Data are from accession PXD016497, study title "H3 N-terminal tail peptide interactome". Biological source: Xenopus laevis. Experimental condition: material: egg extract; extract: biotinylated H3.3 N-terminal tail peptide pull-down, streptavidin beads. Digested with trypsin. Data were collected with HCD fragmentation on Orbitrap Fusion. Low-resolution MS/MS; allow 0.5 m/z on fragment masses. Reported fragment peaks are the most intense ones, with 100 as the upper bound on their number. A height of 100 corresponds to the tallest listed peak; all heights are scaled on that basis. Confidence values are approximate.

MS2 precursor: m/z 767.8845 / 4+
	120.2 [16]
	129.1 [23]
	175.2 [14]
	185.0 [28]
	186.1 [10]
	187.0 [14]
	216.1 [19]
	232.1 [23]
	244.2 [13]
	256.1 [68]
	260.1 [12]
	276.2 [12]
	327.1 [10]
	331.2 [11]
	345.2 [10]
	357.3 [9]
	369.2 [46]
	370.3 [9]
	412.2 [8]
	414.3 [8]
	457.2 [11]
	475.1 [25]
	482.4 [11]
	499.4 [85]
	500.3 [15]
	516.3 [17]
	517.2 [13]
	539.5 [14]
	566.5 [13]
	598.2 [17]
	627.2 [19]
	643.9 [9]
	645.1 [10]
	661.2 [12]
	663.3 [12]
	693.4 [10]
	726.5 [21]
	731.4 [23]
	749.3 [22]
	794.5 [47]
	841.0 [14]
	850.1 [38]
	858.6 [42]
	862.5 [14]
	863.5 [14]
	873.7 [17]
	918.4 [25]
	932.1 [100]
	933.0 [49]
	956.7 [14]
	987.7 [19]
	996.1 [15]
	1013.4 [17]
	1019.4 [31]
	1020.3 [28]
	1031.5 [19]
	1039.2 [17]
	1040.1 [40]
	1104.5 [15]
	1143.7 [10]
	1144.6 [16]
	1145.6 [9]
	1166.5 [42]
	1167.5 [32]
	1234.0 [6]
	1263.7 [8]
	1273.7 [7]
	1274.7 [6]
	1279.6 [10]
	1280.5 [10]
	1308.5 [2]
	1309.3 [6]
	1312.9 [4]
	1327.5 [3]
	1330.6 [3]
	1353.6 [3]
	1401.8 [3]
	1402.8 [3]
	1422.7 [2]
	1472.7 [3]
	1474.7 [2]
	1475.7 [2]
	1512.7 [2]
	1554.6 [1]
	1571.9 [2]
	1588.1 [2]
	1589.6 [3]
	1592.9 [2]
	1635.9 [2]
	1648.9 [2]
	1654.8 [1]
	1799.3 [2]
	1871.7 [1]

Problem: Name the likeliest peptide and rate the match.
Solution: LGKDFSTLESQFQDAQELLQEETRQK
Confidence: 99%

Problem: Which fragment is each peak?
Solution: y3^2 = 216.1; y5 = 661.2; y5^2 = 331.2; y7 = 918.4; y8 = 1031.5; y8^2 = 516.3; y9 = 1144.6; y10 = 1273.7; y11 = 1401.8; y12 = 1472.7; y13^2 = 794.5; y14^2 = 858.6; y15^2 = 932.1; y16^2 = 996.1; y17^3 = 693.4; b4 = 414.3; b7 = 749.3; b8 = 862.5; b12 = 1353.6; b18^2 = 1019.4; y1-H2O = 129.1; b7-H2O = 731.4; imm F = 120.2; y9 isotope = 1145.6; y10 isotope = 1274.7; y11 isotope = 1402.8

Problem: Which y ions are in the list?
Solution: y3, y5, y7, y8, y9, y10, y11, y12, y13, y14, y15, y16 and y17.